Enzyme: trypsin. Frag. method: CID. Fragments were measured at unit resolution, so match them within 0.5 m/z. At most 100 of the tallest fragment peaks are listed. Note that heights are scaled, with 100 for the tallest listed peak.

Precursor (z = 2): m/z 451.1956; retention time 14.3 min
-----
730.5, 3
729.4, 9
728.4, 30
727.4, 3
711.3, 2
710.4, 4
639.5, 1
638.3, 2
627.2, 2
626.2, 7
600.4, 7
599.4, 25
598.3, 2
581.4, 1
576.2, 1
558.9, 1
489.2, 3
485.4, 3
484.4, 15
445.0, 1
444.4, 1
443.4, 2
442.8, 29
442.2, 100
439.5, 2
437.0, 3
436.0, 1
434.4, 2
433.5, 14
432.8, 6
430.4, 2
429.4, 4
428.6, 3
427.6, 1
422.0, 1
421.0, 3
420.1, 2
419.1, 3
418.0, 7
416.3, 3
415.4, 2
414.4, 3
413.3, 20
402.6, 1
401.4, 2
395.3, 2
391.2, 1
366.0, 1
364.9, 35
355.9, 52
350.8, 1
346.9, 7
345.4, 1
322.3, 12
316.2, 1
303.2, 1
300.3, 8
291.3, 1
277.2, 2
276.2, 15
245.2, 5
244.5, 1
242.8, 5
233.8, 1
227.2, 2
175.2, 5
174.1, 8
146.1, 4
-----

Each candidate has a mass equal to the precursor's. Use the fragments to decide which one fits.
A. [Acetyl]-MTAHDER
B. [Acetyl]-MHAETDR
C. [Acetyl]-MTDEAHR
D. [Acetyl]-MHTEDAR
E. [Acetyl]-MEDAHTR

E fits best. For the b and y ions, the match counts are 8 for A, 6 for B, 6 for C, 6 for D and 15 for E.

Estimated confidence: 0.99
Assignments: precursor-H2O++ 442.2, y(6)-H2O++ 355.9, y(6)++ 364.9, y(6) 728.4, y(5) 599.4, y(3) 413.3, y(2) 276.2, y(4) 484.4, y(6) 13C 729.4, y(5)++ 300.3, b(1) 174.1, b(5) 626.2, b(3) 418.0, y(5) 13C 600.4, y(4)++ 242.8, y(1) 175.2, y(6)-H2O 710.4, a(1) 146.1, b(6) 727.4, y(3) 13C 414.4, y(4) 13C 485.4, b(4) 489.2, a(5) 598.3, b(5) 13C 627.2